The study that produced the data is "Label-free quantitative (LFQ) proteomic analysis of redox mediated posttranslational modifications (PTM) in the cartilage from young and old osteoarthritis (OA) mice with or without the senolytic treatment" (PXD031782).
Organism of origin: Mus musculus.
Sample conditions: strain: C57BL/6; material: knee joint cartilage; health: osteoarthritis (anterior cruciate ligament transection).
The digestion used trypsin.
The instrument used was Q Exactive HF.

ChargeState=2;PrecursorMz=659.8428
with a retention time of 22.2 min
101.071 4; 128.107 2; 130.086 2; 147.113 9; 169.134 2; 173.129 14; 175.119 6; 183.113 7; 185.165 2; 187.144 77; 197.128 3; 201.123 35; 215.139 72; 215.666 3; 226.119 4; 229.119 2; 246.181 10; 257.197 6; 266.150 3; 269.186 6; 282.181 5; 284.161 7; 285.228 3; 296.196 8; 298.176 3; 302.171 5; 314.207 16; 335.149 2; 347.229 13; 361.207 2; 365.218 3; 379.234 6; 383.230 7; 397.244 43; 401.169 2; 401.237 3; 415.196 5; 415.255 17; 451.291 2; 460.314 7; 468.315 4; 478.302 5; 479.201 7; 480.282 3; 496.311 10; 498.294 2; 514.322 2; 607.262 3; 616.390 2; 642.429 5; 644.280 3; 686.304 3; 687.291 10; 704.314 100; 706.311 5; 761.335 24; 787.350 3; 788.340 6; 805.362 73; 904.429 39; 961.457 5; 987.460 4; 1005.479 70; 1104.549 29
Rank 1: TLVTVTPQGSC(cam)R
Estimated confidence: very strong, 99%
Elemental formula: C54H95N17O19S
Monoisotopic mass: 1317.6711 Da
Mass error: -0.0 ppm
Backbone bonds with an ion: 9 of 11
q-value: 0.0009
Order not fixed by the main ion series: T1-L2, G9-S10
Matched peaks: y6 at 704.314 | a2 at 187.144 | y7 at 805.362 | b2 at 215.139 | y9 at 1005.479 | b4-H2O at 397.244 | y8 at 904.429 | VT internal at 201.123 | y10 at 1104.549 | b4 at 415.255 | b3 at 314.207 | VT-CO internal at 173.129 | y6-NH3 at 687.291 | b5-H2O at 496.311 | b3-H2O at 296.196 | TVT-H2O internal at 284.161 | VT-H2O internal at 183.113 | y4 at 479.201 | y1 at 175.119 | y7-NH3 at 788.340 | TVT internal at 302.171 | imm. Q at 101.071 | y9-H2O at 987.460 | PQ internal at 226.119 | y5 at 607.262 | y7-H2O at 787.350 | b2-H2O at 197.128 | VTVT internal at 401.237 | VTP internal at 298.176 | y6-H2O at 686.304 | b5 at 514.322 | y2 at 335.149